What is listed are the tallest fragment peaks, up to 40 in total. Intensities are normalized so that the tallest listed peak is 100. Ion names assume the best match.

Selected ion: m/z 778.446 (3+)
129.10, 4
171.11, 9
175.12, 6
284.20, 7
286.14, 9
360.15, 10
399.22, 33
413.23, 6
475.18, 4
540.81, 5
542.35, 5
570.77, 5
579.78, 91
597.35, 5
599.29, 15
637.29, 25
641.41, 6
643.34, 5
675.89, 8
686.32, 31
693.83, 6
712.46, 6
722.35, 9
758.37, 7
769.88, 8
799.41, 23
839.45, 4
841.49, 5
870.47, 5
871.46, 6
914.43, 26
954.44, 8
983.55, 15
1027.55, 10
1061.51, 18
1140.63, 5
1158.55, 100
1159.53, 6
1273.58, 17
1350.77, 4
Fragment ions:
* 641.41 = y6
* 712.46 = y7 +A
* 841.49 = y8 +E
* 1027.55 = y10 +DA
* 1140.63 = y11 +L
* 1350.77 = y13 +PL
* 675.89 = y13++
* 870.47 = b7
* 983.55 = b8 +L
* 540.81 = b9++ +P
* 597.35 = b10++ +L
* 129.10 = y1-H2O
ID: KREVEDLLPLLDAEAVAARPK [probable, 90%]
Monoisotopic mass: 2332.3114 Da; Matched intensity: 14%; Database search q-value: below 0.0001; Protein: Transcription termination/antitermination protein NusG (nusG, B2UQY7); Taxon: Akkermansia muciniphila; Measured neutral mass: 2332.316 Da
Likely co-fragmented peptide: LGLDPFDLSGETHR [z=2] - b2 171.11, y1 175.12, b3 284.20, b4 399.22, y3 413.23, y5 599.29, b6 643.34, y6 686.32, b7 758.37, y7 799.41, b8 871.46, y8 914.43, y9 1061.51, y10 1158.55, y11 1273.58

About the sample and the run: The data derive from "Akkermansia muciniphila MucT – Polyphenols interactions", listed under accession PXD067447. Species sampled: Akkermansia muciniphila ATCC BAA-835. Recorded for this sample: strain: MucT (ATCC BAA-835); material: cells; medium: basal medium; treatment: vehicle control; time: 21 h. Cleavage enzyme: trypsin. Which instrument and fragmentation? Orbitrap Exploris 480 and HCD.